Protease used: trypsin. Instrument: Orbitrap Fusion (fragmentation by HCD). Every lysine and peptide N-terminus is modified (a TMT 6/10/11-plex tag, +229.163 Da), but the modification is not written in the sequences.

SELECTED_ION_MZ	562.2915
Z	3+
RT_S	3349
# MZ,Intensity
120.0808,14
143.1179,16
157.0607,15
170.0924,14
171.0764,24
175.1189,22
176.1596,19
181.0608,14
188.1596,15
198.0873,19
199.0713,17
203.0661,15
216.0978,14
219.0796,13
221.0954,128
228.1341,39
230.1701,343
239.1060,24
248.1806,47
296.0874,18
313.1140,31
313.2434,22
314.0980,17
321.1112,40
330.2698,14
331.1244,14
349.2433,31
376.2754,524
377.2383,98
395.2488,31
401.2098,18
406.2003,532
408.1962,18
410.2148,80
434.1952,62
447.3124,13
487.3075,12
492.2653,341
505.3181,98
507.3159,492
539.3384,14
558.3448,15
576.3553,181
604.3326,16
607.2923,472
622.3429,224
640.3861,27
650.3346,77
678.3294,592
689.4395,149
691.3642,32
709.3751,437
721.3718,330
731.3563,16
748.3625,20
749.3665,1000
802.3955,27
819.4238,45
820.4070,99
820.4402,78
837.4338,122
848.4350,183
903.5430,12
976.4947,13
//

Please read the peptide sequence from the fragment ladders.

Precursor neutral mass is 1683.853 Da (m/z 562.2915, charge state 3+).

y series, C-terminal residue first, counted from water plus a proton (19.018):
y1 376.2754: +357.2576 = K(+229.16)
y2 507.3159: +131.0405 = M
y3 622.3429: +115.0270 = D
y4 709.3751: +87.0322 = S
y5 837.4338: +128.0587 = Q
Delta (MH+ - last y): 847.43 = a gap of unknown composition

b ladder (N-terminus first), start = proton (1.007):
b1 377.2383: +376.2310 = F with the terminal +229.16
b2 492.2653: +115.0270 = D
b3 607.2923: +115.0270 = D
b4 678.3294: +71.0371 = A
b5 749.3665: +71.0371 = A
b6 848.4350: +99.0685 = V
b7 976.4947: +128.0597 = Q

matched_peptide = FDDAAVQSDMK; calculated_mass = 1683.854 Da.

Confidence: 0.99
Ion assignments: {"120.0808": "F immonium", "198.0873": "int QS-H2O", "203.0661": "int SD", "216.0978": "int QS", "228.1341": "int VQ", "230.1701": "intact tag", "313.1140": "int QSD-H2O", "331.1244": "int QSD", "349.2433": "a1+", "376.2754": "y1+", "377.2383": "b1+", "410.2148": "y5-H2O++", "492.2653": "b2+", "507.3159": "y2+", "604.3326": "y3-H2O+", "607.2923": "b3+", "622.3429": "y3+", "650.3346": "a4+", "678.3294": "b4+", "691.3642": "y4-H2O+", "709.3751": "y4+", "721.3718": "a5+", "731.3563": "b5-H2O+", "749.3665": "b5+", "819.4238": "y5-H2O+", "820.4070": "y5-NH3+", "820.4402": "a6+", "837.4338": "y5+", "848.4350": "b6+", "976.4947": "b7+"}